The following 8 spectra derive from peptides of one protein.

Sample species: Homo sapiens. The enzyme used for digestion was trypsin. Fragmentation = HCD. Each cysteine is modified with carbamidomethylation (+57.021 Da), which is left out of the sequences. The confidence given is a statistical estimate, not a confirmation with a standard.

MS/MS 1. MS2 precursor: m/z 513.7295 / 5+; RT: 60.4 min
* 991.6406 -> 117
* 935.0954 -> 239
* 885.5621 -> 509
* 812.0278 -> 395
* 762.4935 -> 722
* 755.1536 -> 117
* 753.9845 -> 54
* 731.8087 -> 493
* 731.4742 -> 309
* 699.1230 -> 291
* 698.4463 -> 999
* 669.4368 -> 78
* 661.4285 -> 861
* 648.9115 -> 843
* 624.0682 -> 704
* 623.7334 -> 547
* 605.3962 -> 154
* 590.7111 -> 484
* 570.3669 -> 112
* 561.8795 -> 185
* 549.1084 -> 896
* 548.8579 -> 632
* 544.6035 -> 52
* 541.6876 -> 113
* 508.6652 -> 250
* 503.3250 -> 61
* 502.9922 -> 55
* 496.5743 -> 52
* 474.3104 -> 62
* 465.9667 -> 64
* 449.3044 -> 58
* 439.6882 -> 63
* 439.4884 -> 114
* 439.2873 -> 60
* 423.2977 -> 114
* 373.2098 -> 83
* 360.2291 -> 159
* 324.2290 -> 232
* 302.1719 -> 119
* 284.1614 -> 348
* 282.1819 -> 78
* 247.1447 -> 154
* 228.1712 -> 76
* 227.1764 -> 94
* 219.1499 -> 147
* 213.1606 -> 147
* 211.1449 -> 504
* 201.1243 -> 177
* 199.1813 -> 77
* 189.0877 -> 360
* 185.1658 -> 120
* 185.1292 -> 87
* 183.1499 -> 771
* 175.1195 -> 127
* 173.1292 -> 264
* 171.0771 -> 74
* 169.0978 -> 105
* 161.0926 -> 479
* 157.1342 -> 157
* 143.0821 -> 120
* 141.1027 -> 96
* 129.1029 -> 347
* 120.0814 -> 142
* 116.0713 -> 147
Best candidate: TSLAPIIVFVKVSSPKVLQRLIR (prob. 99%)
Peak identities: imm F (120.0814), internal-AP-28 (141.1027), internal-LA-28 (157.1342), a2 (161.0926), internal-AP (169.0978), b2-18 (171.0771), internal-SL-28 (173.1292), y1 (175.1195), internal-PI-28 (183.1499), internal-LA (185.1292), internal-IV-28 (185.1658), b2 (189.0877), internal-II-28 (199.1813), internal-SL (201.1243), internal-PI (211.1449), internal-IV (213.1606), internal-VF-28 (219.1499), internal-II (227.1764), internal-VK (228.1712), internal-VF (247.1447), internal-LAP (282.1819), b3-18 (284.1614), b3 (302.1719), internal-PII (324.2290), internal-IVF (360.2291), b4 (373.2098), internal-PIIV (423.2977), y7^2 (449.3044), y12^3 (465.9667), internal-VFVK (474.3104), y13^3 (508.6652), y14^3 (541.6876), y9^2 (561.8795), internal-PIIVF (570.3669), y15^3 (590.7111), y10^2 (605.3962), y16^3 (623.7334), y16^3 iso1 (624.0682), y11^2 (648.9115), y17^3 (661.4285), internal-PIIVFV (669.4368), y12^2 (698.4463), y18^3 (699.1230), y19^3 (731.4742), y19^3 iso1 (731.8087), y13-17^2 (753.9845), y20^3 (755.1536), y13^2 (762.4935), y14^2 (812.0278), y15^2 (885.5621), y16^2 (935.0954), y17^2 (991.6406)

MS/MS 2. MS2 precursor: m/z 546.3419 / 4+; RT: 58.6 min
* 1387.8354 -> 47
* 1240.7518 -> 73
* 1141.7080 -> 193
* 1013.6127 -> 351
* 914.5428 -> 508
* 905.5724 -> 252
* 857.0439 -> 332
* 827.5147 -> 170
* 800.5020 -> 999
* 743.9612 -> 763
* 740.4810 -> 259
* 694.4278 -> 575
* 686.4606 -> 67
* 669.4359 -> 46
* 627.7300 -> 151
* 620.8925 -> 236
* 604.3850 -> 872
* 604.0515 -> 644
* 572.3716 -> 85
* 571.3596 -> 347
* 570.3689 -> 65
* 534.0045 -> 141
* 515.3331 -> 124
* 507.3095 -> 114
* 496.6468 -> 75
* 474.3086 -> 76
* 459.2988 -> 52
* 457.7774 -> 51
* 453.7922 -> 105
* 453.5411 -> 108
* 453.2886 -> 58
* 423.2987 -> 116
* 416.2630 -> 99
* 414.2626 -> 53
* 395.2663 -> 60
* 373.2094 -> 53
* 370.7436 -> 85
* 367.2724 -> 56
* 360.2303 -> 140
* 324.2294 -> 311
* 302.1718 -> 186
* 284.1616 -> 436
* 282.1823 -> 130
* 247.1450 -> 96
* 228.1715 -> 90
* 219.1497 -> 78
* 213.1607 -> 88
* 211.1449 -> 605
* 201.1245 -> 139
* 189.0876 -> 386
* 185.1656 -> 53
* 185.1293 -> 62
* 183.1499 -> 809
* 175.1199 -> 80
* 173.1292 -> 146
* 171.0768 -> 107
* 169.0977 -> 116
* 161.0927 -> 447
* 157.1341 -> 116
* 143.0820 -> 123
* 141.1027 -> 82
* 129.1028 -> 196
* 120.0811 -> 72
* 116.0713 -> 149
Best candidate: TSLAPIIVFVKVSSPKVLQR (prob. 99%)
Peak identities: imm F (120.0811), internal-AP-28 (141.1027), internal-LA-28 (157.1341), a2 (161.0927), internal-AP (169.0977), b2-18 (171.0768), internal-SL-28 (173.1292), y1 (175.1199), internal-PI-28 (183.1499), internal-LA (185.1293), internal-IV-28 (185.1656), b2 (189.0876), internal-SL (201.1245), internal-PI (211.1449), internal-IV (213.1607), internal-VF-28 (219.1497), internal-VK (228.1715), internal-VF (247.1450), internal-LAP (282.1823), b3-18 (284.1616), b3 (302.1718), internal-PII (324.2294), internal-IVF (360.2303), y6^2 (370.7436), b4 (373.2094), internal-LAPI (395.2663), y7^2 (414.2626), y3 (416.2630), internal-PIIV (423.2987), y8^2 (457.7774), internal-IVFV (459.2988), internal-VFVK (474.3086), y9^2 (507.3095), y4 (515.3331), y14^3 (534.0045), internal-PIIVF (570.3689), y10^2 (571.3596), y16^3 (604.0515), y16^3 iso1 (604.3850), y11^2 (620.8925), y17^3 (627.7300), internal-PIIVFV (669.4359), y12^2 (694.4278), y6 (740.4810), y13^2 (743.9612), y14^2 (800.5020), y7 (827.5147), y15^2 (857.0439), y16^2 (905.5724), y8 (914.5428), y9 (1013.6127), y10 (1141.7080), y12 (1387.8354)

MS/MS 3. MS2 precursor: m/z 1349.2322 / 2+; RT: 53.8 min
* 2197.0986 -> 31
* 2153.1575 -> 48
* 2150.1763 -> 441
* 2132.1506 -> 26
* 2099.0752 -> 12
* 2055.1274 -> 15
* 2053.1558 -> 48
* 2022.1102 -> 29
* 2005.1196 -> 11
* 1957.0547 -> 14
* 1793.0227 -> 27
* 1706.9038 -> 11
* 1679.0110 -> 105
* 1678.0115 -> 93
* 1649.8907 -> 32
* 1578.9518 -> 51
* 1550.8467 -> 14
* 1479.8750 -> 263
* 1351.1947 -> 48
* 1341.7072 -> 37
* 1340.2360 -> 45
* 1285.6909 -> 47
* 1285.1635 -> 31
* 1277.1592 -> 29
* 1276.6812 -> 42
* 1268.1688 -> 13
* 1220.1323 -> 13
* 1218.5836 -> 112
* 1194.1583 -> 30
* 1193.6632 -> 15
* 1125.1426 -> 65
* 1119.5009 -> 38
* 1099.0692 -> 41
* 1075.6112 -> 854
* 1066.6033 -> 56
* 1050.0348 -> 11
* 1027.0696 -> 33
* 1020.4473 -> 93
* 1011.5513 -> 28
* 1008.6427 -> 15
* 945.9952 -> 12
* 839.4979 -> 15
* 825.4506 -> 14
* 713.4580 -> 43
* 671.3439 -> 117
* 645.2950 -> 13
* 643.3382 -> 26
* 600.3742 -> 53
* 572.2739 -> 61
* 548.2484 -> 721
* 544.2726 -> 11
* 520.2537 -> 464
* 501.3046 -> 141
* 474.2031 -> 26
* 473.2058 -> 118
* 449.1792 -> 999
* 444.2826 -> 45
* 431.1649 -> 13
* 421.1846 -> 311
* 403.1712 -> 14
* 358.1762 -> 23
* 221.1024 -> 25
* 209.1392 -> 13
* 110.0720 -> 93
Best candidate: (-17.03)-QAEHVPPYDVVPSMRPVVLVGPSLK (prob. 99%)
Peak identities: imm H (110.0720), internal-PPY (358.1762), a4 (421.1846), b4-18 (431.1649), y4 (444.2826), b4 (449.1792), internal-PPYD (473.2058), y5 (501.3046), a5 (520.2537), b5 (548.2484), internal-PPYDV (572.2739), y6 (600.3742), b6 (645.2950), internal-PPYDVV (671.3439), y7 (713.4580), y16^2 (839.4979), y10 (1008.6427), b9 (1020.4473), y19^2 (1027.0696), y20-18^2 (1066.6033), y20^2 (1075.6112), b20^2 (1099.0692), b10 (1119.5009), y21^2 (1125.1426), y22^2 (1193.6632), y22^2 iso1 (1194.1583), b11 (1218.5836), p-18^2 (1340.2360), y14 (1479.8750), y15 (1578.9518), y16 (1678.0115), y16 iso1 (1679.0110), y17 (1793.0227), y19 (2053.1558), y20 (2150.1763)

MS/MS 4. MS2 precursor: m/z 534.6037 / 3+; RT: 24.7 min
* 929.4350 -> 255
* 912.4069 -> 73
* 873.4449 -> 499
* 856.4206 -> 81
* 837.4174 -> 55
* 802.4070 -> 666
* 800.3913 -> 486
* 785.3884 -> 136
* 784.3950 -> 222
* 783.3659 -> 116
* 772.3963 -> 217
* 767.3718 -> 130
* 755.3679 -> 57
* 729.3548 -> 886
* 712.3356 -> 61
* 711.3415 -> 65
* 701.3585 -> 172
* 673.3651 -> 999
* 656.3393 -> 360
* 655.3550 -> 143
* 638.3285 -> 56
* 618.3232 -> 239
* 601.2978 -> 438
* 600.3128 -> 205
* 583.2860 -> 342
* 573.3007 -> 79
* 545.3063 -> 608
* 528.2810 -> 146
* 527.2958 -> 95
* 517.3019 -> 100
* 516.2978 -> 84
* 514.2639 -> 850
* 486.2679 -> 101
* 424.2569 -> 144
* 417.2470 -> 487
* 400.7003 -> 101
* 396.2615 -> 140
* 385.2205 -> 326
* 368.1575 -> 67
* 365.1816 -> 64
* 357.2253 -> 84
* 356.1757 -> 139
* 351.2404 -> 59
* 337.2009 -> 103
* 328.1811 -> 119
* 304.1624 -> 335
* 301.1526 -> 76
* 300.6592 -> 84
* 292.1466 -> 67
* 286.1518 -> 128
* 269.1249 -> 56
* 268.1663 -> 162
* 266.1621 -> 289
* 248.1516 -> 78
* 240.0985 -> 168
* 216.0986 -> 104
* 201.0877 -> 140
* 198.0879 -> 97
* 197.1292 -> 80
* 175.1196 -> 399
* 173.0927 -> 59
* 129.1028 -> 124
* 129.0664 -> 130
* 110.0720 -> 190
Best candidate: REVESQAQ(+0.98)QQLER (prob. 99%)
Peak identities: internal-AQ(+0.98)-28 (173.0927), y1 (175.1196), internal-SQ-18 (198.0879), internal-AQ(+0.98) (201.0877), internal-SQ (216.0986), b2-17 (269.1249), b2 (286.1518), b5-18^2 (292.1466), b5^2 (301.1526), y2 (304.1624), y5-18^2 (328.1811), b6-18^2 (356.1757), a3 (357.2253), b6^2 (365.1816), b3 (385.2205), b7^2 (400.7003), y3 (417.2470), a4 (486.2679), b4 (514.2639), y4-18 (527.2958), y4-17 (528.2810), y4 (545.3063), a5 (573.3007), b5-18 (583.2860), b5 (601.2978), y5-18 (655.3550), y5-17 (656.3393), y5 (673.3651), a6 (701.3585), b6-18 (711.3415), b6 (729.3548), a7 (772.3963), b7-17 (783.3659), y6-18 (784.3950), y6-17 (785.3884), b7 (800.3913), y6 (802.4070), y7-17 (856.4206), y7 (873.4449), b8-17 (912.4069), b8 (929.4350)

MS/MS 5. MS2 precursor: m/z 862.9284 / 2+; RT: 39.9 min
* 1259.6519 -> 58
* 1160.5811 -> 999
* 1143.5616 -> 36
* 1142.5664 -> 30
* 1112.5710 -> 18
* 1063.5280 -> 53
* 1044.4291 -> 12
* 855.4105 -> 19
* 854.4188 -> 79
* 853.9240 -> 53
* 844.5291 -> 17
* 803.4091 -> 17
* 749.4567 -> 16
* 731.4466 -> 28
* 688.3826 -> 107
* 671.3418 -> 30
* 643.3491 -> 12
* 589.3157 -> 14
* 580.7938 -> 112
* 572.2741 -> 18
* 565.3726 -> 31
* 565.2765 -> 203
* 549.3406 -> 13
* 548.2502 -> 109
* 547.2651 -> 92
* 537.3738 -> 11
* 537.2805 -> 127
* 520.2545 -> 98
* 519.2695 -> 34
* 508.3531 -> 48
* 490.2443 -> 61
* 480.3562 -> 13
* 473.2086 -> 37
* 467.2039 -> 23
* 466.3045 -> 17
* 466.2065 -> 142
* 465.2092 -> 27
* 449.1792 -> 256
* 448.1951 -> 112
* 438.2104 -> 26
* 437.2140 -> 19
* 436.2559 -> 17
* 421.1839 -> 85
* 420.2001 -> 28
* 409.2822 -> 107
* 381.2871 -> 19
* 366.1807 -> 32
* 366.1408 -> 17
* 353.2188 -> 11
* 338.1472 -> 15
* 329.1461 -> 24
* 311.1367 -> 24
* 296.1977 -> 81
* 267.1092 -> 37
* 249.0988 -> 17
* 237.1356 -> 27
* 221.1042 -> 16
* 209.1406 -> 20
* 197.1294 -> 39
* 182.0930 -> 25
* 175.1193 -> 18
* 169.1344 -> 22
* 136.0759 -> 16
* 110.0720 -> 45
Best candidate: QAEHVPPYDVVPSMR (prob. 99%)
Peak identities: imm H (110.0720), imm Y (136.0759), internal-VP-28 (169.1344), y1 (175.1193), b2-18 (182.0930), internal-VP (197.1294), internal-HV-28 (209.1406), internal-HV (237.1356), internal-EH-18 (249.0988), internal-EH (267.1092), internal-VVP (296.1977), b3-18 (311.1367), b3 (329.1461), internal-AEH (338.1472), internal-EHV (366.1807), internal-AEHV (437.2140), a4 (438.2104), b4-18 (448.1951), b4-17 (449.1792), b4 (466.2065), y4 (490.2443), a5 (537.2805), b5-18 (547.2651), b5-17 (548.2502), b5 (565.2765), internal-PPYDV (572.2741), y10^2 (580.7938), y5 (589.3157), internal-PPYDVV (671.3418), y6 (688.3826), y7 (803.4091), p-18^2 (853.9240), p-17^2 (854.4188), y9 (1063.5280), y10-18 (1142.5664), y10-17 (1143.5616), y10 (1160.5811), y11 (1259.6519)

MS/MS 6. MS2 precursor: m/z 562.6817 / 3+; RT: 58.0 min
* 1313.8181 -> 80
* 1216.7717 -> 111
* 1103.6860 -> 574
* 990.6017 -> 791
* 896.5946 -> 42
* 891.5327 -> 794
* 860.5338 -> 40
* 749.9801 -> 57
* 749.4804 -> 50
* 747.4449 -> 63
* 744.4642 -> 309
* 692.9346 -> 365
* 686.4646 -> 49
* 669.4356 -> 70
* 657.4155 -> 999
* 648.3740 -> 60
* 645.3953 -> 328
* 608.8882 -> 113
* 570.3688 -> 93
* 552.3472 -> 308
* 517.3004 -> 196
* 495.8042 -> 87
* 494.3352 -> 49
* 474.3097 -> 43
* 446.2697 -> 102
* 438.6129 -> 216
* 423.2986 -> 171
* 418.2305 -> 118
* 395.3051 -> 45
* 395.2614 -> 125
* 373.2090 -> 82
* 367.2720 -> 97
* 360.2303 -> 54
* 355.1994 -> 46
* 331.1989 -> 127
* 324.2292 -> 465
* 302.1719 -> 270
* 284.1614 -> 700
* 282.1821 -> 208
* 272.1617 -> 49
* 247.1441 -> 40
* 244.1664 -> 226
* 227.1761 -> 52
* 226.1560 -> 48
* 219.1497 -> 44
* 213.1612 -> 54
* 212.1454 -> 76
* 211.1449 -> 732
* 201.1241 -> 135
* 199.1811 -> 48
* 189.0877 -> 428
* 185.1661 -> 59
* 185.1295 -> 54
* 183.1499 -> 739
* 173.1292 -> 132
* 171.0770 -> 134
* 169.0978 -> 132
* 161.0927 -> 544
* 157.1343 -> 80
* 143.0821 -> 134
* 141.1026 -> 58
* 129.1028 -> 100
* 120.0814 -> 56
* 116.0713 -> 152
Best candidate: TSLAPIIVFVKVSSPK (prob. 99%)
Peak identities: imm F (120.0814), y1-18 (129.1028), internal-AP-28 (141.1026), internal-LA-28 (157.1343), a2 (161.0927), internal-AP (169.0978), b2-18 (171.0770), internal-SL-28 (173.1292), internal-PI-28 (183.1499), internal-LA (185.1295), internal-IV-28 (185.1661), b2 (189.0877), internal-II-28 (199.1811), internal-SL (201.1241), internal-PI (211.1449), internal-IV (213.1612), internal-VF-28 (219.1497), y2-18 (226.1560), internal-II (227.1761), y2 (244.1664), internal-VF (247.1441), internal-SLA (272.1617), internal-LAP (282.1821), b3-18 (284.1614), b3 (302.1719), internal-PII (324.2292), y3 (331.1989), b4-18 (355.1994), internal-IVF (360.2303), b4 (373.2090), y4 (418.2305), internal-PIIV (423.2986), y8^2 (446.2697), internal-VFVK (474.3097), y9^2 (495.8042), y5 (517.3004), y10^2 (552.3472), internal-PIIVF (570.3688), y11^2 (608.8882), y6 (645.3953), y12^2 (657.4155), internal-PIIVFV (669.4356), y13^2 (692.9346), y7 (744.4642), y14^2 (749.4804), y14^2 iso1 (749.9801), y8 (891.5327), y9 (990.6017), y10 (1103.6860), y11 (1216.7717), y12 (1313.8181)

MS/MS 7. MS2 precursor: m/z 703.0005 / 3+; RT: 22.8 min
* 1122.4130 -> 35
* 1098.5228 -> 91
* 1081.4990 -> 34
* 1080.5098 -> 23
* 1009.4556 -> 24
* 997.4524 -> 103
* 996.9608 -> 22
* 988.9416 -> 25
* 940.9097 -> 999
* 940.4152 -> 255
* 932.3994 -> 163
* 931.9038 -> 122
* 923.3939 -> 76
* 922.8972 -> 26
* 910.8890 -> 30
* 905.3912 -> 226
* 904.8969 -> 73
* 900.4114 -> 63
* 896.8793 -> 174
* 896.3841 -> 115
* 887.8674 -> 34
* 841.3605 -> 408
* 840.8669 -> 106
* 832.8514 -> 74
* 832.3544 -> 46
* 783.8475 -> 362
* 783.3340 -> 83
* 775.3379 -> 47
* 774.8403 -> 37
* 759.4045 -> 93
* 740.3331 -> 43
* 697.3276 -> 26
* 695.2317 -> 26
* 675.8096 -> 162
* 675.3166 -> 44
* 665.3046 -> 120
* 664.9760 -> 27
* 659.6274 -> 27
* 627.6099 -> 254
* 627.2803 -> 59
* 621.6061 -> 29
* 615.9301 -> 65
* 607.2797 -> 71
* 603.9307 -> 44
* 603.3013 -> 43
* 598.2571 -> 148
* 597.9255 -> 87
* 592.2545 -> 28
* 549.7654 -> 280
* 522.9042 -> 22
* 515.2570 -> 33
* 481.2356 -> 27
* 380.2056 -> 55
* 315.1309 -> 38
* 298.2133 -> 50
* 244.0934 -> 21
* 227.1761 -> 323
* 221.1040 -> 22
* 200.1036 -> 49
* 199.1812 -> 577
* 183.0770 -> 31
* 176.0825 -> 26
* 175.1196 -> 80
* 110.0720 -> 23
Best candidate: LLAQDSEHN(+0.98)HSDRNWQR (prob. 99%)
Peak identities: imm H (110.0720), y1 (175.1196), a2 (199.1812), internal-AQ (200.1036), b2 (227.1761), internal-QD (244.0934), b3 (298.2133), internal-AQD (315.1309), y5^2 (380.2056), y7^2 (481.2356), y8^2 (549.7654), y4 (603.3013), y14^3 (603.9307), y9^2 (607.2797), y15^3 (627.6099), y16^3 (665.3046), y10^2 (675.8096), p-17^3 (697.3276), y11^2 (740.3331), y5 (759.4045), y12-18^2 (774.8403), y12-17^2 (775.3379), y12^2 (783.8475), y13-18^2 (832.3544), y13-17^2 (832.8514), y13^2 (841.3605), y14-18^2 (896.3841), y14-17^2 (896.8793), y14^2 (905.3912), y15-18^2 (931.9038), y15-17^2 (932.3994), y15^2 (940.9097), y16-17^2 (988.9416), y16^2 (997.4524), b9 (1009.4556), y8-18 (1080.5098), y8-17 (1081.4990), y8 (1098.5228)

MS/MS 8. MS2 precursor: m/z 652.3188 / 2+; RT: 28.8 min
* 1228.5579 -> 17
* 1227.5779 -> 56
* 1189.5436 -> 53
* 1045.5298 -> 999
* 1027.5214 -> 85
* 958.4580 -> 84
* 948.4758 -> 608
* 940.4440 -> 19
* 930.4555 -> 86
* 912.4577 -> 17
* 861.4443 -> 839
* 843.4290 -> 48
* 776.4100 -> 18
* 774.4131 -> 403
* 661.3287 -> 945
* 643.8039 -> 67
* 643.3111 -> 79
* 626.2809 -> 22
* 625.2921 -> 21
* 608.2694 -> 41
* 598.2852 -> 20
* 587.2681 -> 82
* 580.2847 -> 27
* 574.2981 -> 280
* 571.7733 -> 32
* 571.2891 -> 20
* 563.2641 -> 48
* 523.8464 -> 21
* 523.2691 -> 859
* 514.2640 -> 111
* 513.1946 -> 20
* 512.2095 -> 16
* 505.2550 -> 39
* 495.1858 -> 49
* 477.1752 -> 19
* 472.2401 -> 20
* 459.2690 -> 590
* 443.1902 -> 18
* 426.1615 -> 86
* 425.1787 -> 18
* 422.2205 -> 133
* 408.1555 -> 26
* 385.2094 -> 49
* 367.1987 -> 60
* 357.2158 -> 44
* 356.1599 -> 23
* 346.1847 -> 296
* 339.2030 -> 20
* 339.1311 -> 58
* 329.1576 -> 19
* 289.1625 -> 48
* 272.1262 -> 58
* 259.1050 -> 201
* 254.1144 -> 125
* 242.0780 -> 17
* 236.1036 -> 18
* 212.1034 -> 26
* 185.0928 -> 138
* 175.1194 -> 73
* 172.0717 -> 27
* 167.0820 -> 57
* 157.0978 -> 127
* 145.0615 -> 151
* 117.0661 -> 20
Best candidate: SGNPSSLSDIGNR (prob. 99%)
Peak identities: a2 (117.0661), b2 (145.0615), internal-PS-28 (157.0978), internal-PS-18 (167.0820), internal-GN (172.0717), y1 (175.1194), internal-PS (185.0928), internal-NP (212.1034), b3-17 (242.0780), internal-PSS-18 (254.1144), b3 (259.1050), internal-PSS (272.1262), y2 (289.1625), y3-17 (329.1576), b4-17 (339.1311), y3 (346.1847), b4 (356.1599), internal-PSSL (385.2094), y8-18^2 (422.2205), b5-18 (425.1787), b5-17 (426.1615), b5 (443.1902), y4 (459.2690), internal-PSSLS (472.2401), b6-18 (512.2095), b6-17 (513.1946), y10-18^2 (514.2640), y10^2 (523.2691), y11-18^2 (571.2891), y11-17^2 (571.7733), y5 (574.2981), y11^2 (580.2847), internal-PSSLSD (587.2681), b7-18 (625.2921), b7-17 (626.2809), b7 (643.3111), p-17^2 (643.8039), y6 (661.3287), y7 (774.4131), y8-18 (843.4290), y8 (861.4443), a10 (930.4555), b10-18 (940.4440), y9 (948.4758), b10 (958.4580), y10-18 (1027.5214), y10 (1045.5298)

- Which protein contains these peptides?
  Voltage-dependent L-type calcium channel subunit beta-3 (CACNB3, P54284).

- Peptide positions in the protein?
  REVESQAQQQLER (42-54), SGNPSSLSDIGNR (138-150), QAEHVPPYDVVPSMR (164-178), QAEHVPPYDVVPSMRPVVLVGPSLK (164-188), TSLAPIIVFVKVSSPK (283-298), TSLAPIIVFVKVSSPKVLQR (283-302), TSLAPIIVFVKVSSPKVLQRLIR (283-305), LLAQDSEHNHSDRNWQR (459-475).

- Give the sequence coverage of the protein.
  Covered: 91 of 484 residues = 19%.